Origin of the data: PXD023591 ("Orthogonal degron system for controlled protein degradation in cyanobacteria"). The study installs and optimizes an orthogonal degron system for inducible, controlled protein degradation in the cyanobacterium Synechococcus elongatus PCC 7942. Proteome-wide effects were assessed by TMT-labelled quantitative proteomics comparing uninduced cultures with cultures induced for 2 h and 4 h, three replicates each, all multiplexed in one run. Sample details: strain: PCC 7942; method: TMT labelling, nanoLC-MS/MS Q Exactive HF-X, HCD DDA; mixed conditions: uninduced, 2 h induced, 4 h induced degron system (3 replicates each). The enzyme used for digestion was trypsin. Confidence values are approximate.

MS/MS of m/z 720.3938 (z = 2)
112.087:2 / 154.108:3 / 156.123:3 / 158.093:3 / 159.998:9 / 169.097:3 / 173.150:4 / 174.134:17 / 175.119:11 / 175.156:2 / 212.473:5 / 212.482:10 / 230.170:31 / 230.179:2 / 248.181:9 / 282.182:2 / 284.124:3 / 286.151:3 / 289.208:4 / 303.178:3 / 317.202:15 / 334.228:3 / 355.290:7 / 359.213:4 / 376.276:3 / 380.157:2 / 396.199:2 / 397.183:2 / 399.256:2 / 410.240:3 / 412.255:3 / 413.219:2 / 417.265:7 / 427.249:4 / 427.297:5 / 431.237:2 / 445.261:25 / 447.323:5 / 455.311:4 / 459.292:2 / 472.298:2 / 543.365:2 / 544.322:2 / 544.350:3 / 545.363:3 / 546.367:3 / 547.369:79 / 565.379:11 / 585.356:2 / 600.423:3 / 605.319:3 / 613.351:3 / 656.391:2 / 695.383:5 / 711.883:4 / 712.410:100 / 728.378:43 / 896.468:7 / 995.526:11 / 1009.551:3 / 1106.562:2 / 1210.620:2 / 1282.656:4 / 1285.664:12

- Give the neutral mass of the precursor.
  The expression (m/z − 1.00728) × 2 evaluates to 1438.773 Da.

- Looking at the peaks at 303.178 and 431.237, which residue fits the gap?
  The residue matching the gap of 128.059 is glutamine (Q), residue mass 128.059.

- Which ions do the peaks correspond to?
  y1: 175.12
y2: 303.18
y3: 431.24
y4: 544.32
y6: 712.41
y9: 995.53
b1: 317.20
b2: 445.26
b4: 613.35
b5: 728.38
b7: 896.47
b8: 1009.55
y1-NH3: 158.09
y2-NH3: 286.15
y6-NH3: 695.38
y10-NH3: 1106.56
b2-H2O: 427.25
a1: 289.21
a2: 417.27
a4: 585.36
p-NH3++: 711.88
int(PA): 169.10
int(PAL): 282.18
int(PAD): 284.12
int(PALQ): 410.24
R-NH3 immonium: 112.09
whole tag: 230.17

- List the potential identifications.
  (+229.16)-SQPADPALQQR
Assignment confidence: high, 99%

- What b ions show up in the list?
  b1, b2, b4, b5, b7 and b8.

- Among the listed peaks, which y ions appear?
  y1, y2, y3, y4, y6 and y9.

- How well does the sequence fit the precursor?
  Theoretical m/z = 720.3938, thus error = -0.1 ppm.

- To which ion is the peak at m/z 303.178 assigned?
  m/z 303.178 is assigned as y2, that is, the last 2 residues (QR), charge 1+.